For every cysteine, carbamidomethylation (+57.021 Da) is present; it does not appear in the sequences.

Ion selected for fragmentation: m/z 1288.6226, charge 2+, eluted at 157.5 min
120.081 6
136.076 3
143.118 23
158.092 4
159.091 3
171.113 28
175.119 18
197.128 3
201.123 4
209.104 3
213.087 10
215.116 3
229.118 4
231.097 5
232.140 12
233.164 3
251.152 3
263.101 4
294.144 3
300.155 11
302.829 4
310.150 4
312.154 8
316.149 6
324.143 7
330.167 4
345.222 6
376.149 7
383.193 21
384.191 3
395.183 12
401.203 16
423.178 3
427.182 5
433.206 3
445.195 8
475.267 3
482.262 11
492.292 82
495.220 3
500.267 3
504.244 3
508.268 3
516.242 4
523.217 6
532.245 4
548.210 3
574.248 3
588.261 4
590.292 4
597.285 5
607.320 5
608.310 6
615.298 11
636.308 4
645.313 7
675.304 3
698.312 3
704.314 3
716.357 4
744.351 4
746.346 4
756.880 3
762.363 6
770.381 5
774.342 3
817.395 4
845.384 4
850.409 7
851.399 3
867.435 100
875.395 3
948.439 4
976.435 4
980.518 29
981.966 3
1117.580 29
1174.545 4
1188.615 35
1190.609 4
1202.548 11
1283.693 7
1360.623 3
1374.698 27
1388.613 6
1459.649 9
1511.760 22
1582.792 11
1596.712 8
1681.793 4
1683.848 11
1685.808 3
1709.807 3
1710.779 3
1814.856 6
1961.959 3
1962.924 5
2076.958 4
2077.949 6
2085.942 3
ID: AVETVDFMTAHWAHLPYDFLGR - 0.99
Modifications: none | Molecular formula: C120H170N30O32S | Calculated mass: 2575.2318 Da | Explained intensity: 84% | Cleavages seen: 20 of 21 | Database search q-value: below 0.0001 | Source protein: GMP synthase [glutamine-hydrolyzing] (guaA, B4EY59) | Taxon: Proteus mirabilis | Observed mass: 2575.231 Da | Order taken from the database: A1-V2
Fragment annotation: 120.081 = F immonium, 136.076 = Y immonium, 143.118 = a2, 158.092 = y1-NH3, 159.091 = W immonium, 171.113 = b2, 175.119 = y1, 201.123 = int TV, 209.104 = int AH, 213.087 = int ET-H2O, 215.116 = y2-NH3, 229.118 = int VE, 231.097 = int ET, 232.140 = y2, 251.152 = int HL, 263.101 = int DF, 300.155 = b3, 310.150 = int TAH, 312.154 = int VET-H2O, 316.149 = int TVD, 324.143 = int HW, 330.167 = int VET, 345.222 = y3, 376.149 = int PYD, 383.193 = b4-H2O, 395.183 = int AHW, 401.203 = b4, 433.206 = int DFLG, 445.195 = int ETVD, 475.267 = y4-NH3, 482.262 = b5-H2O, 492.292 = y4, 500.267 = b5, 508.268 = int WAHL, 523.217 = int PYDF, 590.292 = y5-NH3, 597.285 = b6-H2O, 607.320 = y5, 615.298 = b6, 744.351 = b7-H2O, 762.363 = b7, 770.381 = y6, 850.409 = y7-NH3, 867.435 = y7, 875.395 = b8-H2O, 976.435 = b9-H2O, 980.518 = y8, 1117.580 = y9, 1188.615 = y10, 1202.548 = b11, 1374.698 = y11, 1388.613 = b12, 1459.649 = b13, 1511.760 = y12, 1582.792 = y13, 1596.712 = b14, 1683.848 = y14, 1709.807 = b15, 1814.856 = y15, 1961.959 = y16, 2076.958 = y17, 2077.949 = y17 M+1

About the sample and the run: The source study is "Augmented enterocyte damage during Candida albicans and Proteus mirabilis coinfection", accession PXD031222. Species listed for the study: Candida albicans and Proteus mirabilis HI4320. Enzymatic digestion was performed using trypsin. Mass spectrometer used: Q Exactive HF.